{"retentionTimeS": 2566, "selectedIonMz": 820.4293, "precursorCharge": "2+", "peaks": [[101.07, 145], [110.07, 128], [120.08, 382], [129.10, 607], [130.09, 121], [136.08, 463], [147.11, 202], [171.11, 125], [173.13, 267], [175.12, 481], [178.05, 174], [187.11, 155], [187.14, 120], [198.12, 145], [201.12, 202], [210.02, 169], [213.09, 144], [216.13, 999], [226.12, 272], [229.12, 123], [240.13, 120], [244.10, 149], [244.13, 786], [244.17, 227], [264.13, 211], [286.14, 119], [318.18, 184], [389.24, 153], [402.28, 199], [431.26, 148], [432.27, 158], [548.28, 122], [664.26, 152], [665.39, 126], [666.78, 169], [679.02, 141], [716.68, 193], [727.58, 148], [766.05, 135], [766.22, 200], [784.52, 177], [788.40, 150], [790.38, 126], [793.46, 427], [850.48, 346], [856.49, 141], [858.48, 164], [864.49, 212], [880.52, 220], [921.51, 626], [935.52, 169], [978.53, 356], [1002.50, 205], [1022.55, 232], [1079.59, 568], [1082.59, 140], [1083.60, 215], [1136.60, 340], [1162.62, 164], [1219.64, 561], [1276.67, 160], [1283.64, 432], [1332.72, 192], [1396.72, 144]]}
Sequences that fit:
#1 (cam)-SVIGM(ox)GTGAGAYILTR (0.60)
Assignments: 136.08 is imm(Y); 175.12 is y1; 216.13 is a2; 226.12 is b2-H2O; 244.13 is b2; 665.39 is y5; 793.46 is y7; 864.49 is y8; 921.51 is y9; 1022.55 is y10; 1079.59 is y11; 1162.62 is y12-CH4SO; 1219.64 is y13-CH4SO; 1283.64 is y13; 1332.72 is y14-CH4SO; 1396.72 is y14

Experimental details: Species sampled: Mus musculus. The sample: material: keratinocytes; genotype: Cre-inducible TurboID-MAP3K1 transgenic. The peptides result from digestion with trypsin. Instrument used: Orbitrap Eclipse. Fragmentation used: HCD.